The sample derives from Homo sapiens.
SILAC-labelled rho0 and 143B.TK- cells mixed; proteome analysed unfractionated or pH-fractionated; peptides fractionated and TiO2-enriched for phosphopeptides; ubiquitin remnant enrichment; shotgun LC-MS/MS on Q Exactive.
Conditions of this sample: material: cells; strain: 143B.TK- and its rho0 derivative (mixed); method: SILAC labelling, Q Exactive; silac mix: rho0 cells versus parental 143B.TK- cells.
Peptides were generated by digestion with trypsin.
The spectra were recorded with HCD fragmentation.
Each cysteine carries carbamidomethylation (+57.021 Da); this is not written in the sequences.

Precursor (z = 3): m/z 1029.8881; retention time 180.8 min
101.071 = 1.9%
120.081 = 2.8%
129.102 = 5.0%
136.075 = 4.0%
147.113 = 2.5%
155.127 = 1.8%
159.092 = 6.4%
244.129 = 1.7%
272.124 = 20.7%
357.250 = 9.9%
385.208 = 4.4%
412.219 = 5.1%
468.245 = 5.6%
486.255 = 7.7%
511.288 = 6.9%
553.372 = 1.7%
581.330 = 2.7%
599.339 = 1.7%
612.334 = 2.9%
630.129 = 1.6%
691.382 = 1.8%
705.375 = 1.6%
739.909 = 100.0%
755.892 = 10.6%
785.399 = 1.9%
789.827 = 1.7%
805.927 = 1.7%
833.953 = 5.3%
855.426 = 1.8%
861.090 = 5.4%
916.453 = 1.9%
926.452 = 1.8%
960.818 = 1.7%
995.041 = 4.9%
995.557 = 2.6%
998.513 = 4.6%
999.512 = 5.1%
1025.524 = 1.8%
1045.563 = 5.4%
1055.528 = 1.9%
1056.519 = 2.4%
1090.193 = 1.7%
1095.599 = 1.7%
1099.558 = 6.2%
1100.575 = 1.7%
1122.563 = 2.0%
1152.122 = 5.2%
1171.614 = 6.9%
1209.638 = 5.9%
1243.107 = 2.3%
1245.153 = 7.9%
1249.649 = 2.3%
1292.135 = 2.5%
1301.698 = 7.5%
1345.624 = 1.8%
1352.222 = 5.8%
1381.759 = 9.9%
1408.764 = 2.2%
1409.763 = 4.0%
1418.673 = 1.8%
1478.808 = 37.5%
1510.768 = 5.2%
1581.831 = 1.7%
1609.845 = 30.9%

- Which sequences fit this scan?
  DGVLTLAN[Deamidated]NVTPAKDVPPLSETEATPVPIK, secure

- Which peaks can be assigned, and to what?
  147.11 y(1)
357.25 y(3)
553.37 y(5)
1171.61 y(11)
1381.76 y(13)
691.38 y(13)^2+
1478.81 y(14)
739.91 y(14)^2+
995.04 y(19)^2+
1045.56 y(20)^2+
1152.12 y(22)^2+
1209.64 y(23)^2+
1245.15 y(24)^2+
1301.70 y(25)^2+
1352.22 y(26)^2+
1408.76 y(27)^2+
272.12 b(3)
385.21 b(4)
486.26 b(5)
599.34 b(6)
785.40 b(8)
998.51 b(10)
1099.56 b(11)
1510.77 b(15)
755.89 b(15)^2+
1609.85 b(16)
129.10 y(1)-H2O
468.25 b(5)-H2O
581.33 b(6)-H2O
1249.65 b(13)-H2O
244.13 a(3)
412.22 NVTP internal
511.29 PAKDV internal
999.51 b(10) 13C

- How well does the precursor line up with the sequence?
  The m/z should be 1029.8868 in theory, so the error is +1.2 ppm.

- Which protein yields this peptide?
  Microtubule-associated protein 4 (MAP4, P27816), residues 561 to 590.

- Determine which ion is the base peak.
  The peak at m/z 739.909 comes from y(14)^2+, that is, the last 14 residues (PPLSETEATPVPIK), charge 2+.

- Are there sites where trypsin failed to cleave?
  Uncut after K14; total 1.